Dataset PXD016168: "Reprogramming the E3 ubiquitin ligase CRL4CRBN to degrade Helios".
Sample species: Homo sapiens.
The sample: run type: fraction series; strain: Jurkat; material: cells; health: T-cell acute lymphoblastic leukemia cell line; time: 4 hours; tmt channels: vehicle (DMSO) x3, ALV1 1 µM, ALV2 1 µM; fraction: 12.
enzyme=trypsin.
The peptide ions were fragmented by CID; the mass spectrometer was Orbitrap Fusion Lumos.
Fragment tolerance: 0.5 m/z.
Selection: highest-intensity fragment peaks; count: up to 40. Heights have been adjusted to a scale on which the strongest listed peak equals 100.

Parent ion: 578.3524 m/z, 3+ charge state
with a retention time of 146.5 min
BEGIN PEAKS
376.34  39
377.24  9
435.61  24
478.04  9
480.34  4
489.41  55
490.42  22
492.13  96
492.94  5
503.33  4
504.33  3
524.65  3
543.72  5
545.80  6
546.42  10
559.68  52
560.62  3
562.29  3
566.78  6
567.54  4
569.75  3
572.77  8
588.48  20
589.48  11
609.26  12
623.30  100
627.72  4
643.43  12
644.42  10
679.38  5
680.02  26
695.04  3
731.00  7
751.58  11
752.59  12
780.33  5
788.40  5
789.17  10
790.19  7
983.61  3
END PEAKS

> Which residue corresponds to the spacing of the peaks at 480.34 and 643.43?
Between the peaks lies a gap of 163.09, matching tyrosine (Y), for which the residue mass is 163.06.

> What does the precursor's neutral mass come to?
It comes to 1732.035 Da, via (m/z − 1.00728) × 3.

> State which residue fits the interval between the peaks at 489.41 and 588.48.
Observed 99.07, residue mass 99.07, matched to valine (V).

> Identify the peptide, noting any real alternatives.
(+229.16)-LHYPELYVLK(+229.16), 99%

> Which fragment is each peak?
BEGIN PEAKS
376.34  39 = y1
377.24  9 = y1 isotope
435.61  24 = b5^2+
478.04  9 = ?
480.34  4 = b2
489.41  55 = y2
490.42  22 = y2 isotope
492.13  96 = b6^2+
492.94  5 = ?
503.33  4 = ?
504.33  3 = ?
524.65  3 = ?
543.72  5 = ?
545.80  6 = y7^2+
546.42  10 = ?
559.68  52 = ?
560.62  3 = ?
562.29  3 = ?
566.78  6 = ?
567.54  4 = ?
569.75  3 = ?
572.77  8 = ?
588.48  20 = y3
589.48  11 = ?
609.26  12 = ?
623.30  100 = b8^2+
627.72  4 = ?
643.43  12 = b3
644.42  10 = ?
679.38  5 = b9^2+
680.02  26 = ?
695.04  3 = ?
731.00  7 = ?
751.58  11 = y4
752.59  12 = ?
780.33  5 = ?
788.40  5 = ?
789.17  10 = ?
790.19  7 = ?
983.61  3 = ?
END PEAKS

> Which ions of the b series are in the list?
b2, b3, b5, b6, b8 and b9.

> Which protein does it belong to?
M-phase inducer phosphatase 1 (CDC25A, P30304), residues 458 to 467.

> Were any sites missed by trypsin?
No missed sites.